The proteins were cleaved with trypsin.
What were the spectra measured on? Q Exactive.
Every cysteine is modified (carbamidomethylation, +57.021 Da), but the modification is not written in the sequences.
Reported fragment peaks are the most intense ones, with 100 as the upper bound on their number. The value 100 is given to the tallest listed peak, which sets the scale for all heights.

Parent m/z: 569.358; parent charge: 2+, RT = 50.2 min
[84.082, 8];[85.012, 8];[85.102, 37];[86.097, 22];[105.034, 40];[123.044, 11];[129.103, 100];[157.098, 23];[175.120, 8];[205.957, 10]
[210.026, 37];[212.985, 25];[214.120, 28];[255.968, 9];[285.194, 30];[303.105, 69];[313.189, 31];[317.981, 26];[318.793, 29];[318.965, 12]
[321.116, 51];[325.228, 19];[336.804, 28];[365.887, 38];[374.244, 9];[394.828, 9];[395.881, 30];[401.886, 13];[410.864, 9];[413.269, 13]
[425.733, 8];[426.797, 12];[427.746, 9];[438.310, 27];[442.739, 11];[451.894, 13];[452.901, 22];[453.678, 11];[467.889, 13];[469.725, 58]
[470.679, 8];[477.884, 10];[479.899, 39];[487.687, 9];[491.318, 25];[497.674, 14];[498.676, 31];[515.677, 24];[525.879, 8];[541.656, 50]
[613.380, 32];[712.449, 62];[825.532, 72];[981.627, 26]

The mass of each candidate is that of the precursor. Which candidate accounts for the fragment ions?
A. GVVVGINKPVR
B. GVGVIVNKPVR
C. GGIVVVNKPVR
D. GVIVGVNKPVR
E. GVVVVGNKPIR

Best fit: B

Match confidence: high
Interpreted peaks: y1 at 175.120, y5 at 613.380, y6 at 712.449, y7 at 825.532, y7 2+ at 413.269, y9 at 981.627, y9 2+ at 491.318, b2 at 157.098, b3 at 214.120, b4 at 313.189, a2 at 129.103, a4 at 285.194, KPV internal at 325.228, imm(K-NH3) at 84.082, imm(L/I) at 86.097